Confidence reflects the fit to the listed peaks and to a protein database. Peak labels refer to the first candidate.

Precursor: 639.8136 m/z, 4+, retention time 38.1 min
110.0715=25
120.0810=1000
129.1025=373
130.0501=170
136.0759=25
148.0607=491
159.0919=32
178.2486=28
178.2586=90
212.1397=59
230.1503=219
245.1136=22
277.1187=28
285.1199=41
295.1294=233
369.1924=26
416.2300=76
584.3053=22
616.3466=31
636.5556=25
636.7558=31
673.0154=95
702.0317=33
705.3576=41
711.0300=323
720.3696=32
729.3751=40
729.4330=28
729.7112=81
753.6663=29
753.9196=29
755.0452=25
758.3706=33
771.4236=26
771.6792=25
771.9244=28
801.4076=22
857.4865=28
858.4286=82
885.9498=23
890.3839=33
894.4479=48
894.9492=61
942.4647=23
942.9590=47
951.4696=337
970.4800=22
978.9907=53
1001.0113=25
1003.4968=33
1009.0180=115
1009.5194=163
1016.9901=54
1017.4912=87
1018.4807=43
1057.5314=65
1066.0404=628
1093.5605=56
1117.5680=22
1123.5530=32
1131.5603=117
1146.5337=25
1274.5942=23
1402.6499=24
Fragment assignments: [(148.0607, "y1 +E"), (295.1294, "y2 +F"), (230.1503, "b2 +TK"), (416.2300, "b3 +W"), (616.3466, "b5 +SL"), (729.4330, "b6 +L"), (857.4865, "b7 +Q"), (1009.0180, "b17(2+)"), (673.0154, "b17(3+)"), (1066.0404, "b18(2+) +N"), (711.0300, "b18(3+)"), (1131.5603, "b19(2+) +M"), (130.0501, "y1-H2O"), (277.1187, "y2-H2O"), (1018.4807, "y17-H2O(2+)"), (212.1397, "b2-H2O"), (1057.5314, "b18-NH3(2+)"), (120.0810, "imm. F"), (159.0919, "imm. W"), (1009.5194, "b17(2+)+i")]
Peptide: TKWSLLQQQKTARSNMDNMFE, strong, 90%
Mods: none; Elemental formula: C109H174N32O35S2; Theoretical neutral mass: 2555.2261 Da; Precursor error: -0.3 ppm; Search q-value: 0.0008; Protein: Keratin, type II cytoskeletal 8 (KRT8, P05787); Protein positions: 121-141; Taxon: Homo sapiens; Precursor neutral mass: 2555.225 Da; Order not shown by the fragments: T1-K2, S4-L5, Q8-D17

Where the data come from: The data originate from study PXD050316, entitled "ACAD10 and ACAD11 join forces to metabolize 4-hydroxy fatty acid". Sampled organism(s): Homo sapiens. Recorded for this sample: material: cell lysate affinity pull-down; extract: anti-HA pull-down. Enzyme used for proteolysis: Glu-C. Spectra were recorded on Orbitrap Fusion Lumos using HCD fragmentation.